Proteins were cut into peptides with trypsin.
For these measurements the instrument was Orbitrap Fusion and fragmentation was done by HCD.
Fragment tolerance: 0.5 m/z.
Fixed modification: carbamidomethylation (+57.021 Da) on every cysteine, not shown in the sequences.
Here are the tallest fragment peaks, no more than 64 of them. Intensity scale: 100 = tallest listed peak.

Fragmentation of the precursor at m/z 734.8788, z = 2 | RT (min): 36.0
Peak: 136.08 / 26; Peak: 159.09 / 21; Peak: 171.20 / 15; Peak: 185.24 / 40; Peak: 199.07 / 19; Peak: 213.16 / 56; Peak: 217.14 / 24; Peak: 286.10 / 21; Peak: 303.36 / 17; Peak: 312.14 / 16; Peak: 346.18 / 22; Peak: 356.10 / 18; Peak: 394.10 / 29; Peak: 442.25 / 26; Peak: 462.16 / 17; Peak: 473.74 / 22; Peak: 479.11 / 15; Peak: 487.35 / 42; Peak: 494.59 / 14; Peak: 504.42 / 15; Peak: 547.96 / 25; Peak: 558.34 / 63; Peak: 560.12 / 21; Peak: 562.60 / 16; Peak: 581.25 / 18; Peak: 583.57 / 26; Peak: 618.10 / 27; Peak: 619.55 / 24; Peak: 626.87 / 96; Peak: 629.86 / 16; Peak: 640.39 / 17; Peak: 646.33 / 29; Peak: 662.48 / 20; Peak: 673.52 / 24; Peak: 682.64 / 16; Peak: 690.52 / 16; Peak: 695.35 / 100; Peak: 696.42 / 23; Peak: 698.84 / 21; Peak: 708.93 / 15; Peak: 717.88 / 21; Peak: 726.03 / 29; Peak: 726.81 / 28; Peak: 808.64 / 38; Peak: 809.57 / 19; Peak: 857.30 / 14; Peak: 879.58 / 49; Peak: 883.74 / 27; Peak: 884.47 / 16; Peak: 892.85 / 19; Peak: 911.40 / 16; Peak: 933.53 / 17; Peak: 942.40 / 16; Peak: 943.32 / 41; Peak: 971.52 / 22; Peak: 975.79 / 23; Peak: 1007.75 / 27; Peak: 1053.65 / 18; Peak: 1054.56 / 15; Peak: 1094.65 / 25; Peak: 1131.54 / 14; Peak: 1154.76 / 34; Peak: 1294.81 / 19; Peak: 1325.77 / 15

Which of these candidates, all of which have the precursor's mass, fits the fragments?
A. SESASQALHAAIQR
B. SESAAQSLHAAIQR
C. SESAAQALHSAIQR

Choice A, SESASQALHAAIQR. Matches among the b and y ions: 17 for A, 13 for B and 9 for C.

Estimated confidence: very strong
Peak labels:
b2-H2O	199.07
b2	217.14
b3-H2O	286.10
y2	303.36
b5	462.16
y4	487.35
y9^2+	504.42
y10^2+	547.96
y5	558.34
y11^2+	583.57
y12^2+	626.87
y6	695.35
y6 isotope	696.42
prec-H2O^2+	726.03
y7	808.64
y7 isotope	809.57
y8	879.58
b9	911.40
y9	1007.75
b11	1053.65
b11 isotope	1054.56
y10	1094.65
b13	1294.81